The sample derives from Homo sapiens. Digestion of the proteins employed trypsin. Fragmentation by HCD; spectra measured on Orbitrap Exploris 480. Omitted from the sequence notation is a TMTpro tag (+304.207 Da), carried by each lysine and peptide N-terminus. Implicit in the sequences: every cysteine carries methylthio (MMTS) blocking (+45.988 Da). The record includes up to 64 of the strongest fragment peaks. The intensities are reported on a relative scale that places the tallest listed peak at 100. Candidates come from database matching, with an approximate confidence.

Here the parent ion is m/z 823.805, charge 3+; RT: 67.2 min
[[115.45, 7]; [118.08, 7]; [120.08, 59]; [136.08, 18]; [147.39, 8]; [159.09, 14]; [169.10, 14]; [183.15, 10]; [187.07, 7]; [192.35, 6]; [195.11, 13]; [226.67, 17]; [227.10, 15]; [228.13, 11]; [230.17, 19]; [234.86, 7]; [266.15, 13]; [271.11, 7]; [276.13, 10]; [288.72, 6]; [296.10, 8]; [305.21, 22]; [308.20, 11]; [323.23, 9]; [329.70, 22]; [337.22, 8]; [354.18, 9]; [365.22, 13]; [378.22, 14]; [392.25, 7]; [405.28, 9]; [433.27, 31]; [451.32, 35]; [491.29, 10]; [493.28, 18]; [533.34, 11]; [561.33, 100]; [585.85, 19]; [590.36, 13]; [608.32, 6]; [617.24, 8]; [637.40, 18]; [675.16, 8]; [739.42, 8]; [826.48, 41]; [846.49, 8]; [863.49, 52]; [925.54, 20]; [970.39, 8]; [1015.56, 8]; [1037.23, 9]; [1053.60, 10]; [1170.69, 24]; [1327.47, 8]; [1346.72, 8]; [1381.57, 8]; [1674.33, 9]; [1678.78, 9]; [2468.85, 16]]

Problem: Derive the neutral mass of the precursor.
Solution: 2468.393 Da; that is (m/z − 1.00728) times 3.

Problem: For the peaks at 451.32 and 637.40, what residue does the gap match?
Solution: Gap of 186.08 observed, consistent with residue mass 186.08 for tryptophan (W).

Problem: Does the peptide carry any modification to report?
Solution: No reportable modification.

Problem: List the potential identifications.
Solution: QQPPAVQFVPPLPEWK [99%]

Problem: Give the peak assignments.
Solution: b2 = 561.33, imm. F = 120.08, y4 = 863.49, b5 = 826.48, y1 = 451.32, b1 = 433.27, y7 = 1170.69, cleaved tag = 305.21, b6 = 925.54, y7²⁺ = 585.85, y2 = 637.40, int. PPAVQ = 493.28, int. PE = 227.10, int. PA = 169.10, imm. W = 159.09, int. PPA = 266.15, int. PPAV = 365.22, int. PP = 195.11, int. PPL = 308.20, int. VQ = 228.13, a2 = 533.34, int. QF = 276.13, b7 = 1053.60, a1 = 405.28

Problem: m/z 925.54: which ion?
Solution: The peak at m/z 925.54 comes from b6, that is, the first 6 residues (QQPPAV), charge 1+.